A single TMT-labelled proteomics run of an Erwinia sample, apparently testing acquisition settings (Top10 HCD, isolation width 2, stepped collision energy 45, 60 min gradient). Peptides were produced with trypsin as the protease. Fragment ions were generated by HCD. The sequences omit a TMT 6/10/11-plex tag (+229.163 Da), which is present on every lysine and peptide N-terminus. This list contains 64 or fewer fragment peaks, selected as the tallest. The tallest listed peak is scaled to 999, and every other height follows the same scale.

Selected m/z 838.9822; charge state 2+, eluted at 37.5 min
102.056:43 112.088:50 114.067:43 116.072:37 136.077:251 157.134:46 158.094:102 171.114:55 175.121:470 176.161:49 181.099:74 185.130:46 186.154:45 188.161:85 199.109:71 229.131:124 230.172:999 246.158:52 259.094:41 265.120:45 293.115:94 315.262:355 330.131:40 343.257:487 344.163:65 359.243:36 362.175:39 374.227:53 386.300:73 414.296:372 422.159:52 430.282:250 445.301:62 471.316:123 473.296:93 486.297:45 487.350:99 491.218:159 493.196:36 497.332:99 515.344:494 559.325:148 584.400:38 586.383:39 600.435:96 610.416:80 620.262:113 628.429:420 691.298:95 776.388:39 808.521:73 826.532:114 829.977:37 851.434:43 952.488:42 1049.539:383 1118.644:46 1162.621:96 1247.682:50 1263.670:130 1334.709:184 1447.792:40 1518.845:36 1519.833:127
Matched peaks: y(1) +R at 175.121, y(2) +A at 246.158, y(3) +L at 359.243, y(4) +A at 430.282, y(5) +E at 559.325, y(7) +YE at 851.434, y(8) +T at 952.488, y(9) +P at 1049.539, y(10) +L at 1162.621, y(11) +T at 1263.670, y(12) +A at 1334.709, b(1) +L at 343.257, b(2) +A at 414.296, b(3) +T at 515.344, b(4) +L at 628.429, b(6) +PT at 826.532, b(8) +YE at 1118.644, b(9) +E at 1247.682, y(1)-NH3 at 158.094, y(2)-NH3 at 229.131, b(3)-H2O at 497.332, b(4)-H2O at 610.416, b(6)-H2O at 808.521, a(1) at 315.262, a(2) at 386.300, a(3) at 487.350, a(4) at 600.435, precursor-H2O²⁺ at 829.977, internal-AL-CO at 157.134, internal-PT-CO at 171.114, internal-PT-H2O at 181.099, internal-AL at 185.130, internal-PT at 199.109, internal-EE at 259.094, internal-TY at 265.120, internal-YE at 293.115, internal-EEA at 330.131, internal-PTY-H2O at 344.163, internal-PTY at 362.175, internal-YEE at 422.159, internal-PTYE at 491.218, internal-YEEA at 493.196, internal-PTYEE at 620.262, internal-PTYEEA at 691.298, E immonium at 102.056, R-NH3 immonium at 112.088, Y immonium at 136.077, tag ion at 230.172
First choice: LATLPTYEEALAR
Confidence in the match: 70%
Lower-ranked matches: LATLPTYEEAIAR, 30%
I/L variants: identical fragment masses.
Observed mass: 1675.950 Da